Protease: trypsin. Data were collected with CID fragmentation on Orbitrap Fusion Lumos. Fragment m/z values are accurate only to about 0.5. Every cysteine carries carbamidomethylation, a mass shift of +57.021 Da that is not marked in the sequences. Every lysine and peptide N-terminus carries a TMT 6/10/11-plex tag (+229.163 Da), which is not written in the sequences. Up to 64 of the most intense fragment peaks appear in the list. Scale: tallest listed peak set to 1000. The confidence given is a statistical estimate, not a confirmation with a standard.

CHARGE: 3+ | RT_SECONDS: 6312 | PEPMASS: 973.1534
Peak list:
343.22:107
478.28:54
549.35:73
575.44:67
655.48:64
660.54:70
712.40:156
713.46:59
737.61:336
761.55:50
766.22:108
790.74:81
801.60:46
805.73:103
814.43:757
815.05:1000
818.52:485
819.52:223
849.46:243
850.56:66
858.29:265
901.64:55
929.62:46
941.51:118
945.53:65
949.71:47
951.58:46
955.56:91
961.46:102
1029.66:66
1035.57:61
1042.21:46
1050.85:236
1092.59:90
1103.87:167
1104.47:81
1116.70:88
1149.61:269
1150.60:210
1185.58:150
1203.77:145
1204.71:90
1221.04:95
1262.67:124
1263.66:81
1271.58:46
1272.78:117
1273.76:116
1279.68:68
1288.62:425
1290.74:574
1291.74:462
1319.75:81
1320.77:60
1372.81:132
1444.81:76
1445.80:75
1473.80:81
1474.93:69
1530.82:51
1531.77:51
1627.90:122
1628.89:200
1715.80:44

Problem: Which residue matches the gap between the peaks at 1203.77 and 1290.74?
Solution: gap=86.97; residue=serine (S); residue mass=87.03

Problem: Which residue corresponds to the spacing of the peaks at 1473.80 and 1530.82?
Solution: A gap of 57.02 fits glycine (G), residue mass 57.02.

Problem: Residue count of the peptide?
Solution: Peptide length = 27 residues.

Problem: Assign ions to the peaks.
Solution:
y4: 478.28
y5 +A: 549.35
y6 +Y: 712.40
y7 +H: 849.46
y9 +SV: 1035.57
y10 +G: 1092.59
y11 +G: 1149.61
y11^2+: 575.44
y12 +L: 1262.67
y13 +G: 1319.75
y13^2+: 660.54
y15 +PG: 1473.80
y15^2+: 737.61
y16 +G: 1530.82
y16^2+: 766.22
y17 +P: 1627.90
y17^2+: 814.43
y18^2+ +S: 858.29
y19^2+ +S: 901.64
y22^2+ +PNS: 1050.85
b1 +L: 343.22
b4 +PNT: 655.48
b5 +Y: 818.52
b7 +PN: 1029.66
b8 +S: 1116.70
b9 +S: 1203.77
b10 +S: 1290.74
b12 +PG: 1444.81
b21^2+: 1103.87
b23^2+ +YA: 1221.04
b5-NH3: 801.60
b10-H2O: 1272.78
b9-H2O or b22^2+: 1185.58
y6 M+1: 713.46
b5 M+1: 819.52
y7 M+1: 850.56
y11 M+1: 1150.60
b9 M+1: 1204.71
y12 M+1: 1263.66
b10-H2O M+1: 1273.76
b10 M+1: 1291.74
y13 M+1: 1320.77
b12 M+1: 1445.80
y15 M+1: 1474.93
y16 M+1: 1531.77

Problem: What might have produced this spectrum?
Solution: LPNTYPNSSSPGPGGLGGSVHYATMAR - firm, 99%